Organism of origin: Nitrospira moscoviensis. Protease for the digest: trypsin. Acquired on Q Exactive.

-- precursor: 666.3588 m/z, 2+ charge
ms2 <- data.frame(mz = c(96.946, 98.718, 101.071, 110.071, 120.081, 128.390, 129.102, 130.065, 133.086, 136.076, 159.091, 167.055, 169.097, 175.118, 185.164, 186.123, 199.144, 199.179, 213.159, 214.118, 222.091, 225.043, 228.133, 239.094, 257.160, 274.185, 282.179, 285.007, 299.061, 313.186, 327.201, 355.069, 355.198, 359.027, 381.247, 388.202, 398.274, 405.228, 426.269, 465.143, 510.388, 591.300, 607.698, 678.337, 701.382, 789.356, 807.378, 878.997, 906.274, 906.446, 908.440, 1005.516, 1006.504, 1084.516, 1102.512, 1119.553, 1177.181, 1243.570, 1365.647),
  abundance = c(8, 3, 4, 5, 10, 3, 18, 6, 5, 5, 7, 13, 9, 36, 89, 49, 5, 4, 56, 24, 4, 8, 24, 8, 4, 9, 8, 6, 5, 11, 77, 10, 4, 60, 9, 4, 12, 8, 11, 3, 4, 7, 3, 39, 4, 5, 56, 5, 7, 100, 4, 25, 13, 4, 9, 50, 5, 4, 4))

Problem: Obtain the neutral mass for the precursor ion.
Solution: Using (m/z − 1.00728) × 2, the mass is 1330.703 Da.

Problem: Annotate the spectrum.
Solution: y1 at 175.118, y2 at 274.185, y3 at 405.228, y4 at 591.300, y5 at 678.337, y6 at 807.378, y7 at 906.446, y8 at 1005.516, y9 at 1119.553, b2 at 213.159, b3 at 327.201, b4 at 426.269, y2-NH3 at 257.160, y3-NH3 at 388.202, a2 at 185.164, a4 at 398.274, internal-NV-CO at 186.123, internal-VV at 199.144, internal-NV at 214.118, internal-LN at 228.133, internal-NVV at 313.186, Imm-W at 159.091

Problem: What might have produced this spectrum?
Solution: VLNVVESWMVR (confidence 99%)

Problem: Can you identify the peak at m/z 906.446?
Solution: m/z 906.446 is labelled y7, which refers to the last 7 residues (VESWMVR), charge 1+.

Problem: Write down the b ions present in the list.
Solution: b2, b3 and b4.